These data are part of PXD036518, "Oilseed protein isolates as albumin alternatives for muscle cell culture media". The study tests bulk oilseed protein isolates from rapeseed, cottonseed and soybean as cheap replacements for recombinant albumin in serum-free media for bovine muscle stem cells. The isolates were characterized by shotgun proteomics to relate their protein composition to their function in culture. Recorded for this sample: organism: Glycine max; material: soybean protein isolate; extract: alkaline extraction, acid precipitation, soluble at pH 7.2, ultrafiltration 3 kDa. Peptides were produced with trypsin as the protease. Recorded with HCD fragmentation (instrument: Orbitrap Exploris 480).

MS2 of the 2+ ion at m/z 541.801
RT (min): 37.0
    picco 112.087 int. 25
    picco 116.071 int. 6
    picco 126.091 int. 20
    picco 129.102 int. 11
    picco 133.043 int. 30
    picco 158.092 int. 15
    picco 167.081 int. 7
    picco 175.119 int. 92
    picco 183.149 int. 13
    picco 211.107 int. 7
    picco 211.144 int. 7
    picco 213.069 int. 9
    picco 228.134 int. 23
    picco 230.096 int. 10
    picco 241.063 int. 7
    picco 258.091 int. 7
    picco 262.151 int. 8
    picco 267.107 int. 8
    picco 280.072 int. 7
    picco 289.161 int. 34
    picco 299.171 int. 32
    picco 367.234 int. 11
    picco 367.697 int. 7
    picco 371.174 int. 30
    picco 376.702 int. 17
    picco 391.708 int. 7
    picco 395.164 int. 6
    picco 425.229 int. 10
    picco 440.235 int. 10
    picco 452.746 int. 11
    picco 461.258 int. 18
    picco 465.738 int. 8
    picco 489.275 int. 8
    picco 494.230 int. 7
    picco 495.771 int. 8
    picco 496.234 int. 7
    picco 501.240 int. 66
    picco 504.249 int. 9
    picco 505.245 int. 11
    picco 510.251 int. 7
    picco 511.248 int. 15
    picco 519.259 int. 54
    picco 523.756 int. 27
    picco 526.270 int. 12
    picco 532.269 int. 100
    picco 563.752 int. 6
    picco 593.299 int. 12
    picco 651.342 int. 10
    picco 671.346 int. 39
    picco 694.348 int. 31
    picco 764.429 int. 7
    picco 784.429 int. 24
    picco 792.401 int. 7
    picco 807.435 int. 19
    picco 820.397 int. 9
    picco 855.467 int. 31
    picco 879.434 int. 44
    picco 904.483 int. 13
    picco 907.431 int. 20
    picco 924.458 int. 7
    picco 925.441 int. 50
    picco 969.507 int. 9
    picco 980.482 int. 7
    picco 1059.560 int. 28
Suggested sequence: LNALK(+42.01)PDNR (high, 90%)
Formula: C46H79N15O15 | Calculated mass: 1081.5880 Da | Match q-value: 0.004 | Neutral mass: 1081.587 Da
Annotation:
175.119,y1
501.240,y4
671.346,y5
289.161,y2
299.171,b3
855.467,y7
112.087,imm(R-NH3)
784.429,y6
228.134,b2
126.091,imm(K(ac)-NH3)
158.092,y1-NH3
969.507,y8
211.107,b2-NH3